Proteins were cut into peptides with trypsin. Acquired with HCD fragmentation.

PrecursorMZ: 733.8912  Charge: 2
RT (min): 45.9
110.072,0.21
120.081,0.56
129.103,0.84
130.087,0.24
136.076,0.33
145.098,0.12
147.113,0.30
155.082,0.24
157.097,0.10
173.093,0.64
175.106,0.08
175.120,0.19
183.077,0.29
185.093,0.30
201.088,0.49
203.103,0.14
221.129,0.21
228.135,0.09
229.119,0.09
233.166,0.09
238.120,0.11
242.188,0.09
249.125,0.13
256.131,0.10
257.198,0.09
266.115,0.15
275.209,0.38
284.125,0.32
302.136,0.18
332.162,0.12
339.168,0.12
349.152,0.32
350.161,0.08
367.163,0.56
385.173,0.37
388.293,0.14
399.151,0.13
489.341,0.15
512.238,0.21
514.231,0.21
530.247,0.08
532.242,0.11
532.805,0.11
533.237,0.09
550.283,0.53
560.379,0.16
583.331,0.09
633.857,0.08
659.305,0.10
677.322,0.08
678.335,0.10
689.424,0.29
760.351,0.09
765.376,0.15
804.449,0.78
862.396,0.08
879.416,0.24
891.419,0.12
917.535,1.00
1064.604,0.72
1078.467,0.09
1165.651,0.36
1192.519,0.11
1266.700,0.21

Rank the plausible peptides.
EATTFLDEATIKK (confidence 99%)

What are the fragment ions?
{"120.081": "imm F", "129.103": "y1-H2O", "130.087": "y1-NH3", "147.113": "y1", "173.093": "a2", "183.077": "b2-H2O", "185.093": "internal TT-H2O", "201.088": "b2", "203.103": "internal TT", "221.129": "internal TF-CO", "229.119": "internal LD", "242.188": "internal IK", "249.125": "internal TF", "257.198": "y2-H2O", "275.209": "y2", "284.125": "b3-H2O", "302.136": "b3", "385.173": "b4-H2O", "388.293": "y3", "489.341": "y4", "532.242": "b5-H2O", "532.805": "y9++", "560.379": "y5", "583.331": "y10++", "633.857": "y11++", "689.424": "y6", "760.351": "b7-H2O", "804.449": "y7", "917.535": "y8", "1064.604": "y9", "1165.651": "y10", "1266.700": "y11"}

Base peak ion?
Assignment for m/z 917.535: y8, i.e. the last 8 residues (LDEATIKK), charge 1+.